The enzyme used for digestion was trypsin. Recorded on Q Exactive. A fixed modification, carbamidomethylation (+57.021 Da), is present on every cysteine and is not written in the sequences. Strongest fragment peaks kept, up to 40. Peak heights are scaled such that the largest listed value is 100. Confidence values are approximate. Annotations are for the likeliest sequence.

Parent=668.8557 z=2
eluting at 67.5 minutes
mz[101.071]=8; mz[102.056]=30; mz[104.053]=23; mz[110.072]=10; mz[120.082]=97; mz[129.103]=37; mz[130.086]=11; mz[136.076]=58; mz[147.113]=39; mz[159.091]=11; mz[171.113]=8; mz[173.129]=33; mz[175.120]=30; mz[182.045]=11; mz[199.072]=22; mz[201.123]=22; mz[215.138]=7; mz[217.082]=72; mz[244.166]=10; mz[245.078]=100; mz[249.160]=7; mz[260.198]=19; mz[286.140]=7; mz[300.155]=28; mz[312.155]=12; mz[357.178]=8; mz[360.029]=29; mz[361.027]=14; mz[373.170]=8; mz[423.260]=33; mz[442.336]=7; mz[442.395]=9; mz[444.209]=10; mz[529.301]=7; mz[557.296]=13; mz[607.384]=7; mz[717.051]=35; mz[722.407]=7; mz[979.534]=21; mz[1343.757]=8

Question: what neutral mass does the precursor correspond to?
(m/z − 1.00728) × 2 = 1335.697 Da.

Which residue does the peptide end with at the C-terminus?
That is lysine (K).

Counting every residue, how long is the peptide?
12 residues long.

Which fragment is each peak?
imm E at 102.06 | y1-18 at 129.10 | y1-17 at 130.09 | imm Y at 136.08 | y1 at 147.11 | a2 at 217.08 | b2 at 245.08 | y2 at 260.20 | GLD internal at 286.14 | LDA internal at 300.16 | GLDA internal at 357.18 | SGLD internal at 373.17 | y3 at 423.26 | y5 at 607.38 | y6 at 722.41 | y9 at 979.53

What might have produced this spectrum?
DELSGLDAIYIK (very strong)

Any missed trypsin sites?
No missed cleavages.

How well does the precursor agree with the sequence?
A theoretical m/z of 668.8534 puts the error at +3.5 ppm.

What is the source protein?
Ig-like domain-containing protein (TPHV1_120073, A0A0B7GQT3, Treponema phagedenis), residues 263 to 274.